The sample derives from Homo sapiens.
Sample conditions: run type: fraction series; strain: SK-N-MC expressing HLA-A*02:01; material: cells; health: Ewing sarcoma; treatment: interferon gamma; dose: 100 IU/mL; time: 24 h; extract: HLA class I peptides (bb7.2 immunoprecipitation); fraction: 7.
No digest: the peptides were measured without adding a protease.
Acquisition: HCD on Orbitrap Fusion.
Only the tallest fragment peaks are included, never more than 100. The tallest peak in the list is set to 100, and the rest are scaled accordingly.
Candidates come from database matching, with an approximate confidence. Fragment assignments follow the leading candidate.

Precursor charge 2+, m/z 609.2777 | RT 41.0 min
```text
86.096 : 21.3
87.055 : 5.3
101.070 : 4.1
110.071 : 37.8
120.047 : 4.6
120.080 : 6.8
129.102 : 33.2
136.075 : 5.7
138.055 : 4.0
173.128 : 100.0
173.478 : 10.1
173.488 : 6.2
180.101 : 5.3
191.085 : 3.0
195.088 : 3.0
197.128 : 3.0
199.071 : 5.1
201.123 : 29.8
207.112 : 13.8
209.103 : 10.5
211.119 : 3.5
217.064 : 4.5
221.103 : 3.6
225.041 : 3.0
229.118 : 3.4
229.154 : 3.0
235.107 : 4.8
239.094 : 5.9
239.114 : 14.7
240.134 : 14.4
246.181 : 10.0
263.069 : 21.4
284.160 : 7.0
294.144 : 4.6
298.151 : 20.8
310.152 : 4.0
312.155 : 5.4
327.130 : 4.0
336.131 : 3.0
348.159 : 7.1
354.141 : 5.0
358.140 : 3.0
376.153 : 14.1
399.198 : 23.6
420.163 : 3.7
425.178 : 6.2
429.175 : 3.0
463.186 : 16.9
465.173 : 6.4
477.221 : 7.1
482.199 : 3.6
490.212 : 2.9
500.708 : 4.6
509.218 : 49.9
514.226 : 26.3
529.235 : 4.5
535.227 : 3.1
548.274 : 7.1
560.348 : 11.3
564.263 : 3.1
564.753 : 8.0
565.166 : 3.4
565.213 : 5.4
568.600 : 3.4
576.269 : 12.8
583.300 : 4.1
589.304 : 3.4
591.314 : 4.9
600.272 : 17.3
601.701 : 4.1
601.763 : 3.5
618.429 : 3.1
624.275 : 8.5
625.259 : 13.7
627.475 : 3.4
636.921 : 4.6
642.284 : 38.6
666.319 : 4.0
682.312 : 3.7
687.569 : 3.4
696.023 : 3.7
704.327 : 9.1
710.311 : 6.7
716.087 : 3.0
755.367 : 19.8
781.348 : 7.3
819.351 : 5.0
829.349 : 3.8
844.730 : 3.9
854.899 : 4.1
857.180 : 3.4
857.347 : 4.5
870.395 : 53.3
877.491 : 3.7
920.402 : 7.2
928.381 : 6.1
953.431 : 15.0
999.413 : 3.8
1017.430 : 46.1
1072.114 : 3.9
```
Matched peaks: 298.151 is y3 | 399.198 is y4 | 514.226 is y5 | 642.284 is y6 | 755.367 is y7 | 870.395 is y8 | 1017.430 is y9 | 509.218 is y9²⁺ | 201.123 is b2 | 348.159 is b3 | 463.186 is b4 | 576.269 is b5 | 704.327 is b6 | 819.351 is b7 | 920.402 is b8 | 529.235 is b9²⁺ | 564.753 is b10²⁺ | 624.275 is y6-H2O | 625.259 is y6-NH3 | 953.431 is y9-CH4SO | 999.413 is y9-H2O | 477.221 is y9-CH4SO²⁺ | 500.708 is y9-NH3²⁺ | 284.160 is b3-CH4SO | 173.128 is a2 | 548.274 is a5 | 600.272 is parent-H2O²⁺ | 209.103 is internal HA | 211.119 is internal TH-CO | 221.103 is internal TH-H2O | 229.118 is internal DL | 239.114 is internal TH | 263.069 is internal M[Oxidation]D | 310.152 is internal THA | 336.131 is internal DTH-H2O | 354.141 is internal DTH | 376.153 is internal LM[Oxidation]D | 425.178 is internal DTHA | 482.199 is internal QDTH | 86.096 is imm L/I | 101.070 is imm Q | 110.071 is imm H
Match: SLM[Oxidation]DLQDTHAA [firm, 99%]
Formula: C49H80N14O20S
Calculated mass: 1216.5394 Da
Precursor error: +1.2 ppm
Share of listed intensity explained: 70%
Bonds covered: 9 of 10
Protein: Ras GTPase-activating protein nGAP (RASAL2, Q9UJF2)
Observed mass: 1216.541 Da
Order taken from the database: S1-L2